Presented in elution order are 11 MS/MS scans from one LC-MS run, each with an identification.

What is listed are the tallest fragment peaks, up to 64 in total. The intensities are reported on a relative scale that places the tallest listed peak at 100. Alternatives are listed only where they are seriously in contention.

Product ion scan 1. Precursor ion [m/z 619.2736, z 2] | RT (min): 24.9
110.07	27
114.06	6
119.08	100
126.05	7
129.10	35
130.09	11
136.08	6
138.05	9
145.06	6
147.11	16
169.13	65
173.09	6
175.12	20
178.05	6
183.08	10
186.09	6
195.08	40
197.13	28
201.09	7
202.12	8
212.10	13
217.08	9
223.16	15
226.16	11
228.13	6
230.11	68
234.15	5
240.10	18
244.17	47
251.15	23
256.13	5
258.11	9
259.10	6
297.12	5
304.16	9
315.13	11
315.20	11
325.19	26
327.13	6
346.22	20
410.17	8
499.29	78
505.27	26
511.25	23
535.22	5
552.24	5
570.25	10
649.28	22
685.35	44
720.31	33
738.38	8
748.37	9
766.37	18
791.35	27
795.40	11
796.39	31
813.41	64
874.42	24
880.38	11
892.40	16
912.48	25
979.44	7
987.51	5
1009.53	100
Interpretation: SGNVGYGEPSDR, probability 0.90
PTMs: none | Order not shown by the fragments: S1-G2, G5-D11
Annotated peaks: y1 = 175.12 | y8 = 880.38 | y9 = 979.44 | b2 = 145.06 | b3 = 259.10 | imm Y = 136.08

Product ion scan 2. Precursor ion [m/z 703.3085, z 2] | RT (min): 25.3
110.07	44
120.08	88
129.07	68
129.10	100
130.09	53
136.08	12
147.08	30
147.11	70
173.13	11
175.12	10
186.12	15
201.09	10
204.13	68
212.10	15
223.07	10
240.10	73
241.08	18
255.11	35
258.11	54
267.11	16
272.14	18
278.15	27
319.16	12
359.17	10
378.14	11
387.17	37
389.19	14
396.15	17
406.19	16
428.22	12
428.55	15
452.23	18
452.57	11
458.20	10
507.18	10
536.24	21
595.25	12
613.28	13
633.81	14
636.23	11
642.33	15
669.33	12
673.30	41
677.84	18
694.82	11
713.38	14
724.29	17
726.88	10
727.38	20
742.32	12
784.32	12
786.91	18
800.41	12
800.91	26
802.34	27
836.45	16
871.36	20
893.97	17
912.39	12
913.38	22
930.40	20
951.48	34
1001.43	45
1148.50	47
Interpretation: EQFAQEHEEMK, probability 0.99
PTMs: none | Order not shown by the fragments: E1-Q2
Annotated peaks: y1-H2O = 129.10 | imm F = 120.08 | b2-H2O = 240.10 | y1 = 147.11 | b2 = 258.11 | y1-NH3 = 130.09 | y9 = 1148.50 | y8 = 1001.43 | imm H = 110.07 | y5 = 673.30 | b3-H2O = 387.17 | y2 = 278.15 | y6 = 802.34 | y4 = 536.24 | y7 = 930.40 | b2-NH3 = 241.08 | EHE internal = 396.15 | EH internal = 267.11 | y3-H2O = 389.19 | y6-H2O = 784.32 | y7-H2O = 912.39 | EHE-H2O internal = 378.14 | b4-H2O = 458.20

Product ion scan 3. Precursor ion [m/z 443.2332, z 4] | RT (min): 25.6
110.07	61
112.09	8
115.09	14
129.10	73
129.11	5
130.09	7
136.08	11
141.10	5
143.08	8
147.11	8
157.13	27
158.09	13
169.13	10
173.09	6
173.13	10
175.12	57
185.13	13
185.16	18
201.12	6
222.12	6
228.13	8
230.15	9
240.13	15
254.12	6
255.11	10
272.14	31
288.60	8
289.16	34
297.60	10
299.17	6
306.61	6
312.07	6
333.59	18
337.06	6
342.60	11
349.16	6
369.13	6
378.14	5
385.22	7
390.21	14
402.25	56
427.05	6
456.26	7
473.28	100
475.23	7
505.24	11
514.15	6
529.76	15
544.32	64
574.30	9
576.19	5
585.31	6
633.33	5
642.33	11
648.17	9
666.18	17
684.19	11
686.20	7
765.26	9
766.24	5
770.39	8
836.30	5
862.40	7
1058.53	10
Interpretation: LNSHINALHQGPQANR, probability 0.90
PTMs: none | Order not shown by the fragments: L1-N2, S3-H9, P12-A14
Annotated peaks: imm H = 110.07 | y1 = 175.12 | y2 = 289.16 | y2-NH3 = 272.14 | y1-NH3 = 158.09 | y6 = 642.33 | imm R-NH3 = 112.09 | y7 = 770.39 | b2 = 228.13 | y5 = 585.31 | INA internal = 299.17 | b12-NH3++ = 633.33 | imm R = 129.11

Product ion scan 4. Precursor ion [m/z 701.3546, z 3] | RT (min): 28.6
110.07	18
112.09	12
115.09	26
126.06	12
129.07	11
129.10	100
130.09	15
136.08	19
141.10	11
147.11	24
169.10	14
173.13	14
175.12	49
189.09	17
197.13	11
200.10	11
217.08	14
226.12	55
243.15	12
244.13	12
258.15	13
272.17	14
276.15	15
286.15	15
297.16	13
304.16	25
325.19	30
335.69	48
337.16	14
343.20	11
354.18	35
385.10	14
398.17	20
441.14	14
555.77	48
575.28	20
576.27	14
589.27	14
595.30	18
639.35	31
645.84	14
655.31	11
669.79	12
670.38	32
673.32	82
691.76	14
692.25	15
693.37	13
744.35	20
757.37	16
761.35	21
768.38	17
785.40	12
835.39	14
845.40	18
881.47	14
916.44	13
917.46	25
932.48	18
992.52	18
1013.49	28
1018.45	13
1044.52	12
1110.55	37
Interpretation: DKAPVQPQQPPATAPGGADEK, probability 0.99
PTMs: none | Order not shown by the fragments: D1-K2, A3-Q6, P7-Q9, P15-D19
Annotated peaks: y1-H2O = 129.10 | y7 = 673.32 | b2-H2O = 226.12 | y12++ = 555.77 | y12 = 1110.55 | QPQ internal = 354.18 | b6 = 639.35 | PVQ internal = 325.19 | y11 = 1013.49 | y1 = 147.11 | PGGAD internal = 398.17 | y8 = 744.35 | y9 = 845.40 | b9 = 992.52 | y1-NH3 = 130.09 | y2 = 276.15 | b3-H2O = 297.16 | y10 = 916.44 | y2-H2O = 258.15 | b2 = 244.13 | y7-H2O = 655.31

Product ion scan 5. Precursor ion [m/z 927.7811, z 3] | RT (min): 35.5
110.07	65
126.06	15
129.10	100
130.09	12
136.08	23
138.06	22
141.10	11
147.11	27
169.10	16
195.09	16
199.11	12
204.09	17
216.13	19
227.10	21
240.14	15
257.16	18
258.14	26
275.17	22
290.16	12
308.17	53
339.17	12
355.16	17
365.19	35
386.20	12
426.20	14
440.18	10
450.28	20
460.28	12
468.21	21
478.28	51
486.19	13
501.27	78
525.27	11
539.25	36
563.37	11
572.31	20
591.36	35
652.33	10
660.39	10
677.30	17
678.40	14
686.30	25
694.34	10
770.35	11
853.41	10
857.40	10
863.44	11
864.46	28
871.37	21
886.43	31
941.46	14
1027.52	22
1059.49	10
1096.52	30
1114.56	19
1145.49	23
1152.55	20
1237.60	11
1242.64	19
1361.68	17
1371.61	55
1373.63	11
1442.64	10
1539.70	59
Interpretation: LGHGLLSGEYSKPAPESGDGEQAPEQK, probability 0.99
PTMs: none | Order not shown by the fragments: L1-H3, G8-E9, P15-D19, G20-Q22, P24-E25
Annotated peaks: y1-H2O = 129.10 | y4 = 501.27 | imm H = 110.07 | y15 = 1539.70 | y13 = 1371.61 | b3 = 308.17 | b5 = 478.28 | PAPESG internal = 539.25 | b4 = 365.19 | b6 = 591.36 | y8 = 886.43 | b9 = 864.46 | y1 = 147.11 | y2-NH3 = 258.14 | y13++ = 686.30 | imm Y = 136.08 | y2 = 275.17 | b10 = 1027.52 | PE internal = 227.10 | y5 = 572.31 | a5 = 450.28 | y22++ = 1152.55 | b11 = 1114.56 | SK internal = 216.13 | b12 = 1242.64 | y2-H2O = 257.16 | y13-H2O++ = 677.30 | PEQ internal = 355.16 | PA internal = 169.10 | GH internal = 195.09 | b7 = 678.40 | EQAP internal = 426.20 | PESGD internal = 486.19 | y3-H2O = 386.20 | PE-CO internal = 199.11 | y1-NH3 = 130.09 | b3-H2O = 290.16 | y15++ = 770.35 | y24++ = 1237.60 | a6 = 563.37 | PA-CO internal = 141.10 | y14 = 1442.64 | b7-H2O = 660.39

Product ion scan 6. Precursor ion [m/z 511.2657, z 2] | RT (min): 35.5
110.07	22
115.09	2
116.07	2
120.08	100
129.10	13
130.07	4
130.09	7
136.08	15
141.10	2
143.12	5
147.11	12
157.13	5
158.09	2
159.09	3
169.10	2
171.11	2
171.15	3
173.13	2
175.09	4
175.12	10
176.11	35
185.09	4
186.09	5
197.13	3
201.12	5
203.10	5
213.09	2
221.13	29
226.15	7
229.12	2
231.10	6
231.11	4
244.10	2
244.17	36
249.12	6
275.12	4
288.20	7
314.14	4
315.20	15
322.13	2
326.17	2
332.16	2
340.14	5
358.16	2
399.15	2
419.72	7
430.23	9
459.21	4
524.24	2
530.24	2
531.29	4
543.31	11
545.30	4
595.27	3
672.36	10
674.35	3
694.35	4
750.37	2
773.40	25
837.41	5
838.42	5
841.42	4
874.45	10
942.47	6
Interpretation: FTTEIDAPK, probability 0.99
PTMs: none | Order not shown by the fragments: none
Annotated peaks: imm F = 120.08 | y2 = 244.17 | a2 = 221.13 | y7 = 773.40 | y3 = 315.20 | y1-H2O = 129.10 | y1 = 147.11 | y5 = 543.31 | y6 = 672.36 | y8 = 874.45 | y4 = 430.23 | y2-H2O = 226.15 | y1-NH3 = 130.09 | b2 = 249.12 | TE internal = 231.10 | ID-CO internal = 201.12 | TEID internal = 459.21 | b2-H2O = 231.11 | TE-H2O internal = 213.09 | ID internal = 229.12 | AP internal = 169.10 | AP-CO internal = 141.10 | EID internal = 358.16

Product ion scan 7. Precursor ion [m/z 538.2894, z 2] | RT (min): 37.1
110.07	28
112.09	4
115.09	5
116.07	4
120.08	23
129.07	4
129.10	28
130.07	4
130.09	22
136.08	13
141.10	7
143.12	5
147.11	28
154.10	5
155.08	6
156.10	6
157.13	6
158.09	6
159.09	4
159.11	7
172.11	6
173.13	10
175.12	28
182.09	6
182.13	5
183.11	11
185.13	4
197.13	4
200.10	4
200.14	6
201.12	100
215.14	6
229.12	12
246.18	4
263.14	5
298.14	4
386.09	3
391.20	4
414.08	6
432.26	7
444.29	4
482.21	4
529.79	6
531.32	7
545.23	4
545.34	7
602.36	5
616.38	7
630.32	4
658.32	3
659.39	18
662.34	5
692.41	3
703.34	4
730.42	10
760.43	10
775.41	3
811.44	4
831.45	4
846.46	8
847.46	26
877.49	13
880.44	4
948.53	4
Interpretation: DLSTGAVSAVR, probability 0.99
PTMs: none | Order not shown by the fragments: D1-L2, S8-V10
Annotated peaks: a2 = 201.12 | y1 = 175.12 | y9 = 847.46 | y7 = 659.39 | b2 = 229.12 | y8 = 760.43 | y5 = 531.32 | y4 = 432.26 | y1-NH3 = 158.09 | y6 = 602.36 | b3-H2O = 298.14 | imm R-NH3 = 112.09
Another precursor seems to contribute: QAFNATAVVR/2 at m/z 538.80, with b2 = 200.10 | y4 = 444.29 | y5 = 545.34 | y6 = 616.38 | y7 = 730.42 | y8 = 877.49 | y9 = 948.53

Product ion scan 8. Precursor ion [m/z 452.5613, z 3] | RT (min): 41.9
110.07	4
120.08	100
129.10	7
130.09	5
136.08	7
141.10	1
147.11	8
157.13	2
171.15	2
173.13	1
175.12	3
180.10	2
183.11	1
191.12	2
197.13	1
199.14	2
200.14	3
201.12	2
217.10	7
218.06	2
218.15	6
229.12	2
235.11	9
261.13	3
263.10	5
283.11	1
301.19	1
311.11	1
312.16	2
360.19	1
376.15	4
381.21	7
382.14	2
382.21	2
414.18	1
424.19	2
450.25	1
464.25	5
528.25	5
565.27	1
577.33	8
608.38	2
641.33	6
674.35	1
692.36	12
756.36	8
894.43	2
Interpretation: NLPHSLEDFQR, probability 0.90
PTMs: none | Order not shown by the fragments: N1-H4, S5-E7, F9-Q10
Annotated peaks: imm F = 120.08 | DF-CO internal = 235.11 | DF internal = 263.10 | imm H = 110.07 | y1 = 175.12 | a2 = 200.14 | SL internal = 201.12 | y7 = 894.43 | y3 = 450.25 | SL-CO internal = 173.13 | y4 = 565.27 | SL-H2O internal = 183.11

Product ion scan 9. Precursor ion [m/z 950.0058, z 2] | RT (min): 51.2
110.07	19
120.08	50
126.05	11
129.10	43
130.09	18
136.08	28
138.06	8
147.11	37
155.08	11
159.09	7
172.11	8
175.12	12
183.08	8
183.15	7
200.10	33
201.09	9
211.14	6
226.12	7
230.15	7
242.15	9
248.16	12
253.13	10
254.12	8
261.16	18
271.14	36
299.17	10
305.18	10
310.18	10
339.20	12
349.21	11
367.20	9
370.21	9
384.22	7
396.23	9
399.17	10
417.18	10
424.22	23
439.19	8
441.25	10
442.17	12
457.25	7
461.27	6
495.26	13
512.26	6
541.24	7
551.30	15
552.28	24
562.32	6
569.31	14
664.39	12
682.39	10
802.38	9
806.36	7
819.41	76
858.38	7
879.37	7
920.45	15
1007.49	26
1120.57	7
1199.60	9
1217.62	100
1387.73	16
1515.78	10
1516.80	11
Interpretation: QAALGAGLPISTPC(cam)TTVNK, probability 0.99
PTMs: carbamidomethylation on C14 | Order not shown by the fragments: Q1-A2, P13-C14, T16-V17
Annotated peaks: y11 = 1217.62 | y7 = 819.41 | y1-H2O = 129.10 | y1 = 147.11 | b3 = 271.14 | b2 = 200.10 | y9 = 1007.49 | b7-NH3 = 552.28 | b5-NH3 = 424.22 | y1-NH3 = 130.09 | y2 = 261.16 | y13 = 1387.73 | y8 = 920.45 | b7-H2O = 551.30 | b7 = 569.31 | b6-NH3 = 495.26 | AGLP internal = 339.20 | b8-H2O = 664.39 | LGAG internal = 299.17 | b3-H2O = 253.13 | y15 = 1515.78 | b8 = 682.39 | b5 = 441.25 | b4-NH3 = 367.20 | ALG internal = 242.15 | y7-NH3 = 802.38 | a2 = 172.11 | b3-NH3 = 254.12 | b2-NH3 = 183.08 | b4 = 384.22 | LP-CO internal = 183.15 | y10 = 1120.57 | LP internal = 211.14 | y5 = 562.32 | y4 = 461.27

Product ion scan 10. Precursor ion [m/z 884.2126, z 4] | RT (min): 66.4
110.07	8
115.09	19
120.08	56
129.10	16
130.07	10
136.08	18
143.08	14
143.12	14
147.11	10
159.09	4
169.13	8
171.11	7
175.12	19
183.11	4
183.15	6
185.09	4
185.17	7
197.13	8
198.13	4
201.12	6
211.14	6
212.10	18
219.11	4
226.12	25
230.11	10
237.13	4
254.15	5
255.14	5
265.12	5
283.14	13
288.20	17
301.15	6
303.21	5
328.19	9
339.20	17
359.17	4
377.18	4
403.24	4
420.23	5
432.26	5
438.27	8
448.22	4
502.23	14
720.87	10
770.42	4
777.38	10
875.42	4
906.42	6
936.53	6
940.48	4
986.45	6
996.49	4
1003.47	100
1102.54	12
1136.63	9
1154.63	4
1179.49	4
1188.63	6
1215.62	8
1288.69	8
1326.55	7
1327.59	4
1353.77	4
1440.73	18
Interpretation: AASAFFTYVSLSQEGKPLPVPQLVPETEDEKR, probability 0.90
PTMs: none | Order not shown by the fragments: F6-V9, S10-L11, S12-V20, P21-Q22, T27-D29
Annotated peaks: y8 = 1003.47 | imm F = 120.08 | PQ internal = 226.12 | y1 = 175.12 | a2 = 115.09 | imm Y = 136.08 | y12 = 1440.73 | b3-H2O = 212.10 | PQL internal = 339.20 | y8++ = 502.23 | b2 = 143.08 | b4-H2O = 283.14 | y9 = 1102.54 | y6 = 777.38 | b3 = 230.11 | y12++ = 720.87 | PV-CO internal = 169.13 | PV internal = 197.13 | VPQL internal = 438.27 | y23++ = 1288.69 | y10 = 1215.62 | PL-CO internal = 183.15 | SL internal = 201.12 | y8-NH3 = 986.45 | PL internal = 211.14 | y21++ = 1188.63 | b4 = 301.15 | y7 = 906.42 | TY internal = 265.12 | y3 = 432.26 | y2 = 303.21 | a5 = 420.23 | b5 = 448.22 | ASAF internal = 377.18 | AF internal = 219.11 | PQ-CO internal = 198.13 | SL-H2O internal = 183.11 | b18-H2O++ = 940.48 | TY-CO internal = 237.13

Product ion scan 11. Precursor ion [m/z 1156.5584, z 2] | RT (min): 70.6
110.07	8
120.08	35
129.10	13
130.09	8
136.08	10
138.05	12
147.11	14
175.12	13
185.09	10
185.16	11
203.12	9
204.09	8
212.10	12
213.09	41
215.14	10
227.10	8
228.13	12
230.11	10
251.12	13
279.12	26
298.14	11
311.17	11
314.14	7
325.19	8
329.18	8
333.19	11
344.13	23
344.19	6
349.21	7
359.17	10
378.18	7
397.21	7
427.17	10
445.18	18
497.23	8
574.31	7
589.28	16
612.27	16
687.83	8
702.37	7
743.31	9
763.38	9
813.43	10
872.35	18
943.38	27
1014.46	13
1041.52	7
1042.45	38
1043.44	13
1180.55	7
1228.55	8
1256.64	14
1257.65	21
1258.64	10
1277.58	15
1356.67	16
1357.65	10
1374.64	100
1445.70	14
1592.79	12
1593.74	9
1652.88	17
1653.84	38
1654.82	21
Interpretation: FMVQTIFAPPNTSDMEAVWK, probability 0.90
PTMs: none | Order not shown by the fragments: F1-M2, Q4-A8, N11-D14, M15-V18
Annotated peaks: y12 = 1374.64 | imm F = 120.08 | b2 = 279.12 | PPNTSD internal = 612.27 | b5-H2O = 589.28 | y11 = 1277.58 | y1 = 147.11 | y1-H2O = 129.10 | a2 = 251.12 | VQT-H2O internal = 311.17 | y2 = 333.19 | MVQ internal = 359.17 | y6 = 763.38 | VQT internal = 329.18 | y1-NH3 = 130.09 | y12++ = 687.83 | PPNTS internal = 497.23 | b3 = 378.18 | b6-H2O = 702.37 | y10 = 1180.55

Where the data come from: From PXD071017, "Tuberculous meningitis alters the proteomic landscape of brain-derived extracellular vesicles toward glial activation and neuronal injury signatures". Source organism: Oryctolagus cuniculus. Sample details: material: brain-derived extracellular vesicles. Proteins were subjected to digestion with trypsin. Spectra were acquired on Orbitrap Exploris 240.